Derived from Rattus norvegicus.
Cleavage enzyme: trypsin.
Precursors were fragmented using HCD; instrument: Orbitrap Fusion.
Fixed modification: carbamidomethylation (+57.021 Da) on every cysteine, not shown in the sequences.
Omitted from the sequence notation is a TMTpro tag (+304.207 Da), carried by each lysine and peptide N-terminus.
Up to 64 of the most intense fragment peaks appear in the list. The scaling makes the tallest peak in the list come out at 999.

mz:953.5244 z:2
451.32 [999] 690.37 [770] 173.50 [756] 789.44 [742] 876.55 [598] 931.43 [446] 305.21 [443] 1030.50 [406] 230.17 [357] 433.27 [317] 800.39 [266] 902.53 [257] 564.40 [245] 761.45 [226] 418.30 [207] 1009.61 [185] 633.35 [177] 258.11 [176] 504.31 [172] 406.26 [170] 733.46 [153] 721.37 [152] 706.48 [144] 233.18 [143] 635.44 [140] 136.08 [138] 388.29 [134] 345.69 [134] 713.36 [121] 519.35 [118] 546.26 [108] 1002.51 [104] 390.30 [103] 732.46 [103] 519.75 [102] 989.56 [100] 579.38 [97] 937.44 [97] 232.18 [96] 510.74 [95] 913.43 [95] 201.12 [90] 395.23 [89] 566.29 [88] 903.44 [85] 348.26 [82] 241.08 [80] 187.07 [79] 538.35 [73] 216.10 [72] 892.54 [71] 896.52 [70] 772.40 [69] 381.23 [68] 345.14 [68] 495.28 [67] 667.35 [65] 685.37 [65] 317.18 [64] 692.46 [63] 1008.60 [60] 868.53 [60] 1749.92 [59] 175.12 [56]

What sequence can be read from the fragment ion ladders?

A precursor at m/z 953.5244 with charge 2+ means a neutral mass of 1905.034 Da.

y-ion series, C-terminus onward, starting at 19.018 (water plus a proton):
y1 451.32: +432.30 = K(+304.21)
y2 579.38: +128.06 = Q
y3 692.46: +113.08 = L/I
y5 876.55: +184.09 = possibly P + S
Step from the final y ion to the whole peptide (MH+): 1029.49 = an unresolved gap

b series, read from the N-terminus, starting from a proton (1.007):
b1 406.26: +405.25 = T with the terminal +304.21
b2 566.29: +160.03 = C(+57.02)
b3 713.36: +147.07 = F
b4 800.39: +87.03 = S
b5 931.43: +131.04 = M
b6 1030.50: +99.07 = V

From these steps alone: TCFSMV{184.09}LQK. L is written for L/I.

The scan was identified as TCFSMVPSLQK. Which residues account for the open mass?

The gap of 184.09 is PS, calculated 184.085.
The whole peptide comes to 1905.035 Da, against 1905.034 measured.

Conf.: 0.99
What each peak is: 305.21 cleaved tag, 406.26 b1, 451.32 y1, 566.29 b2, 579.38 y2, 685.37 a3, 692.46 y3, 713.36 b3, 772.40 a4, 800.39 b4, 876.55 y5, 903.44 a5, 913.43 b5-H2O, 931.43 b5, 1002.51 a6, 1030.50 b6